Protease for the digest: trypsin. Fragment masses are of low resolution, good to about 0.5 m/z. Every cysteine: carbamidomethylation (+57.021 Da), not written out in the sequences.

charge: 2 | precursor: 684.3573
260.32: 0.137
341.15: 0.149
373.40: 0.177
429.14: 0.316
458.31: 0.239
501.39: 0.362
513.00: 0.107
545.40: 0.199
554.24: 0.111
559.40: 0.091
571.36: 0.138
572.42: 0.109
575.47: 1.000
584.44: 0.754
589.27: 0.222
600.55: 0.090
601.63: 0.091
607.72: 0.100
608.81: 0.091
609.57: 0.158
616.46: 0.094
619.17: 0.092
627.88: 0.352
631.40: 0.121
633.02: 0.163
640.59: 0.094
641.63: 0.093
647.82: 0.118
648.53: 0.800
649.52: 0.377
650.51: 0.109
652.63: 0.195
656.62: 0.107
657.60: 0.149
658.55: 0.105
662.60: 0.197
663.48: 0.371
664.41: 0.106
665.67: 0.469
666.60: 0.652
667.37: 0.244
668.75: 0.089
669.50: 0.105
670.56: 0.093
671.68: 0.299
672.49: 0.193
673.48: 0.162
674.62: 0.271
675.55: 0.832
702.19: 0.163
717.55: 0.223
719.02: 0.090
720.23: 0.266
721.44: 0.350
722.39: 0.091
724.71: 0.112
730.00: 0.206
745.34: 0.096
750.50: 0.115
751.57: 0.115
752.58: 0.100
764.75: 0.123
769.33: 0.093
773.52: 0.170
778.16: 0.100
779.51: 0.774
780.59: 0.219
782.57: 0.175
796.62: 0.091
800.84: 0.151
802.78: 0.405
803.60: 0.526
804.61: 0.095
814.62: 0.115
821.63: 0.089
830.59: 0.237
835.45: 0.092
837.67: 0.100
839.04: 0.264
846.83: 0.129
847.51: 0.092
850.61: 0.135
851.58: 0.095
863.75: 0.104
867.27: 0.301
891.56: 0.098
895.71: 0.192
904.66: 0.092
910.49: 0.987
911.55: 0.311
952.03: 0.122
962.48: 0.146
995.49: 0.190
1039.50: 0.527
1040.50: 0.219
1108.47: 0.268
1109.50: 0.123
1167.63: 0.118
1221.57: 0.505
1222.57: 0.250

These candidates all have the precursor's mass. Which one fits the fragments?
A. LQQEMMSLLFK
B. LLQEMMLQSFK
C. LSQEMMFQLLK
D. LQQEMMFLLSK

Candidate C. The b and y ion matches total 3 for A, 3 for B, 17 for C and 3 for D.

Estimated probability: 0.99
Assigned peaks:
* 260.32 = y(2)
* 373.40 = y(3)
* 458.31 = b(4)
* 501.39 = y(4)
* 584.44 = y(9)^2
* 589.27 = b(5)
* 627.88 = y(10)^2
* 648.53 = y(5)
* 649.52 = y(5) iso1
* 675.55 = parent-18^2
* 702.19 = b(6)-18
* 720.23 = b(6)
* 779.51 = y(6)
* 780.59 = y(6) iso1
* 867.27 = b(7)
* 910.49 = y(7)
* 911.55 = y(7) iso1
* 995.49 = b(8)
* 1039.50 = y(8)
* 1040.50 = y(8) iso1
* 1108.47 = b(9)
* 1109.50 = b(9) iso1
* 1167.63 = y(9)
* 1221.57 = b(10)
* 1222.57 = b(10) iso1